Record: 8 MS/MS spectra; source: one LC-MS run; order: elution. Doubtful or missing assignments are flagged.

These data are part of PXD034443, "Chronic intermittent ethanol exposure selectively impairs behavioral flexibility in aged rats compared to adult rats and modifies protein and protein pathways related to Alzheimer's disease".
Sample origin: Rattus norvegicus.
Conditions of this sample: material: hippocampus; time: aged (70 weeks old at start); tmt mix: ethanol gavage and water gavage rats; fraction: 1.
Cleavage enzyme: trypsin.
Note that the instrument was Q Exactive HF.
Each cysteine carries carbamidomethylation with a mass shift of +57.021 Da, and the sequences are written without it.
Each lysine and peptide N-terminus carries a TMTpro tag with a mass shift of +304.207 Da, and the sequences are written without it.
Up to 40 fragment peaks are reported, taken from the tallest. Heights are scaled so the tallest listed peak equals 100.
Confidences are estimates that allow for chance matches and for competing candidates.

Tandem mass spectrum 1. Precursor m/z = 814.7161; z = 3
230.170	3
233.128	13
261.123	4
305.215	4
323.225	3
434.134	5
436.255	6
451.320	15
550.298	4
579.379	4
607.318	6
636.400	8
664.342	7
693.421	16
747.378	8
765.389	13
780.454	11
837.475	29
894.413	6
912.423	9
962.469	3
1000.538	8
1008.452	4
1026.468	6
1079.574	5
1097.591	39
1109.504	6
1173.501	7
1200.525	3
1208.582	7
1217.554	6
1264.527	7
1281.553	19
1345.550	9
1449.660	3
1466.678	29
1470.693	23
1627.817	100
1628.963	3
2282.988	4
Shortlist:
1. MGGGGTM[Oxidation]NM[Oxidation]GDPYGSGGQK (confidence 99%)
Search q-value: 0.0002
Annotated peaks: y1 = 451.32; y2 = 579.38; y3 = 636.40; y4 = 693.42; y5 = 780.45; y6 = 837.48; y7 = 1000.54; y8 = 1097.59; b1 = 436.26; b3 = 550.30; b4 = 607.32; b5 = 664.34; b6 = 765.39; b7 = 912.42; b8 = 1026.47; b9 = 1173.50; b11 = 1345.55; y8-H2O = 1079.57; b6-H2O = 747.38; b7-H2O = 894.41; b8-CH4SO = 962.47; b8-H2O = 1008.45; b9-CH4SO = 1109.50; b11-CH4SO = 1281.55; int. PY-CO = 233.13; int. PY = 261.12; int. NM[Oxidation]GD = 434.13; tag ion = 305.22

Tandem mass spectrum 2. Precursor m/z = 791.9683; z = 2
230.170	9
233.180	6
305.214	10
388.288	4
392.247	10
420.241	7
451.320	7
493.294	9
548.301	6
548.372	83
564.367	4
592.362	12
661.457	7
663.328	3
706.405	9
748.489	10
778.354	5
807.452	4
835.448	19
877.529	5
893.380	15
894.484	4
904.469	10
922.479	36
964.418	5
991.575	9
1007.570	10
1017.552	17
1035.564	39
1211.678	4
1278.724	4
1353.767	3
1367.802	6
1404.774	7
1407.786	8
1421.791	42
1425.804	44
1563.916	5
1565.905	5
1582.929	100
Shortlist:
1. STVNESLPK (confidence 99%)
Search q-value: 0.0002
Annotated peaks: y1 = 451.32; y2 = 548.37; y3 = 661.46; y4 = 748.49; y5 = 877.53; y6 = 991.58; b1 = 392.25; b2 = 493.29; b3 = 592.36; b4 = 706.41; b5 = 835.45; b6 = 922.48; b7 = 1035.56; b6-H2O = 904.47; b7-H2O = 1017.55; a3 = 564.37; a5 = 807.45; a6 = 894.48; a7 = 1007.57; parent = 1582.93; tag ion = 305.21

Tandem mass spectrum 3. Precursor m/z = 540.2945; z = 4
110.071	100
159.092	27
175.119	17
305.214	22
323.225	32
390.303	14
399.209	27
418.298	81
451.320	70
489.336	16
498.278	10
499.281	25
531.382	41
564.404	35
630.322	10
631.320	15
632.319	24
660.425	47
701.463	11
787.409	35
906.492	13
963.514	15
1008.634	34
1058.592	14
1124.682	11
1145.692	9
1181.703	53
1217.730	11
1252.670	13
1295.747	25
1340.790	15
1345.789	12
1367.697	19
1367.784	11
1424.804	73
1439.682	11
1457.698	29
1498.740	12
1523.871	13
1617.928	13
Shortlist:
1. LLEMDGHNQDHLK (confidence 99%)
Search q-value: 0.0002
Annotated peaks: y1 = 451.32; y2 = 564.40; y3 = 701.46; y6 = 1058.59; y8 = 1252.67; y9 = 1367.70; y10 = 1498.74; b1 = 418.30; b2 = 531.38; b3 = 660.43; b5 = 906.49; b6 = 963.51; b10 = 1457.70; b10-H2O = 1439.68; a1 = 390.30; immonium H = 110.07; tag ion = 305.21

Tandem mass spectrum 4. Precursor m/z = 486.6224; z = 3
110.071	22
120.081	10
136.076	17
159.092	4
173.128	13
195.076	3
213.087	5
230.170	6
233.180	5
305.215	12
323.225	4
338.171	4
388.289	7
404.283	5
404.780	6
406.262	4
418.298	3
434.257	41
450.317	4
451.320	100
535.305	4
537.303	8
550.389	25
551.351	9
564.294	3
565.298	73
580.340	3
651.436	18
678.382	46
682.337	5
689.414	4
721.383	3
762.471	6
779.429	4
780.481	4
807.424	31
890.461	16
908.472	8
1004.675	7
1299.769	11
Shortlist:
1. EMLETVK (confidence 99%)
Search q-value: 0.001
Annotated peaks: y1 = 451.32; y2 = 550.39; y3 = 651.44; y4 = 780.48; b1 = 434.26; b2 = 565.30; b3 = 678.38; b4 = 807.42; b5 = 908.47; y4-H2O = 762.47; b5-H2O = 890.46; a1 = 406.26; a2 = 537.30; a4 = 779.43; tag ion = 305.22

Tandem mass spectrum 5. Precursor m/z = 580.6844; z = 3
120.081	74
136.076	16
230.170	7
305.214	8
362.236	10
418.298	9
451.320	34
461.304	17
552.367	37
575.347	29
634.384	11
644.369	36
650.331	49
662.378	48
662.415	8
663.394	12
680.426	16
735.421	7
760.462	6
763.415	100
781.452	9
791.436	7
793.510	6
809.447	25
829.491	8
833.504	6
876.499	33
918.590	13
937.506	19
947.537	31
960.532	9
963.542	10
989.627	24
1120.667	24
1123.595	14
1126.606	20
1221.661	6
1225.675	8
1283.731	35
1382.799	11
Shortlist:
1. DTELLALQTK (confidence 60%)
2. ESELLALQTK (confidence 30%)
More than one peptide fits the precursor and some of the fragments.
Annotated peaks (first sequence): y1 = 451.32; y2 = 552.37; y3 = 680.43; y4 = 793.51; b3 = 650.33; b4 = 763.42; b5 = 876.50; b6 = 947.54; y3-H2O = 662.42; y3-NH3 = 663.39; a4 = 735.42; tag ion = 305.21

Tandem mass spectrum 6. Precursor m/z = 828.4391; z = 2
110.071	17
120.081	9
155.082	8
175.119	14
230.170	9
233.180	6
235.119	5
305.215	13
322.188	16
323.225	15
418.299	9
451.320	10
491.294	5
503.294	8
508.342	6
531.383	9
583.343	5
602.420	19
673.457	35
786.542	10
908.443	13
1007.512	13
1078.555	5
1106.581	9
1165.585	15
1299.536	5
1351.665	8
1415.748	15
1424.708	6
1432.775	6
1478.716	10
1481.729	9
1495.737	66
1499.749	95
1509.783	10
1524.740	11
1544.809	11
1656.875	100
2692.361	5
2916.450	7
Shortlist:
1. WSSENVVVEFR (confidence 99%)
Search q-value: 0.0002
Annotated peaks: y1 = 175.12; y2 = 322.19; y9 = 1078.56; y10 = 1165.59; b1 = 491.29; b5 = 908.44; b6 = 1007.51; b7 = 1106.58; immonium F = 120.08; tag ion = 305.22

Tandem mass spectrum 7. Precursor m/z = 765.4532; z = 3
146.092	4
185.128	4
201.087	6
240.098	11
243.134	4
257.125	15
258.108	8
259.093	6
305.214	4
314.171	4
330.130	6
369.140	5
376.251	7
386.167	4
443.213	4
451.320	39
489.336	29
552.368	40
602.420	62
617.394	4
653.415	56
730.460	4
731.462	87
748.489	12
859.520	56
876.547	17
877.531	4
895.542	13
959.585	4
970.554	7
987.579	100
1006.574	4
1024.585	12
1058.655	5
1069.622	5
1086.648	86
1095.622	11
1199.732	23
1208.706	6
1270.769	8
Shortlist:
1. AILEQQVLAEELTTK (confidence 99%)
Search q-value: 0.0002
Annotated peaks: y1 = 451.32; y2 = 552.37; y3 = 653.42; y5 = 895.54; y6 = 1024.59; y7 = 1095.62; y8 = 1208.71; b1 = 376.25; b2 = 489.34; b3 = 602.42; b4 = 731.46; b5 = 859.52; b6 = 987.58; b7 = 1086.65; b8 = 1199.73; b9 = 1270.77; y4-H2O = 748.49; y5-H2O = 877.53; y6-H2O = 1006.57; b6-NH3 = 970.55; b7-NH3 = 1069.62; a6 = 959.59; a7 = 1058.66; int. LA = 185.13; int. AE = 201.09; int. EQ-H2O = 240.10; int. LE = 243.13; int. QQ = 257.13; int. EQ = 258.11; int. EE = 259.09; int. LAE = 314.17; int. AEE = 330.13; int. EQQ = 386.17; int. LAEE = 443.21; tag ion = 305.21

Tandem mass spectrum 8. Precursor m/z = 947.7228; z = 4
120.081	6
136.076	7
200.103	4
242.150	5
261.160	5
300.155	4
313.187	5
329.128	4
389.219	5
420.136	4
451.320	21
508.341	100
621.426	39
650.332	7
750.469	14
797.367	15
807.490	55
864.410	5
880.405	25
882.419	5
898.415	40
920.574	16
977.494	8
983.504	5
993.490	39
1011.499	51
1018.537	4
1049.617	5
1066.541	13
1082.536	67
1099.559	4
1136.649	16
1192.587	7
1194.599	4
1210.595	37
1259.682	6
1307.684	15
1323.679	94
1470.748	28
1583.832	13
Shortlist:
1. SEEM[Oxidation]TLAQLFLQSEAAYCCVSELGELGK (confidence 99%)
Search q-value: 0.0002
Annotated peaks: y1 = 451.32; y2 = 508.34; y3 = 621.43; y4 = 750.47; y5 = 807.49; y6 = 920.57; y7 = 1049.62; y8 = 1136.65; b3 = 650.33; b4 = 797.37; b5 = 898.42; b6 = 1011.50; b7 = 1082.54; b8 = 1210.60; b9 = 1323.68; b10 = 1470.75; b11 = 1583.83; b5-H2O = 880.41; b6-H2O = 993.49; b7-CH4SO = 1018.54; b8-H2O = 1192.59; b9-CH4SO = 1259.68; a6 = 983.50; int. AQ = 200.10; int. QL = 242.15; int. LF = 261.16; int. ELG = 300.16; int. LAQ = 313.19; int. QLF = 389.22; int. CCV = 420.14; immonium F = 120.08; immonium Y = 136.08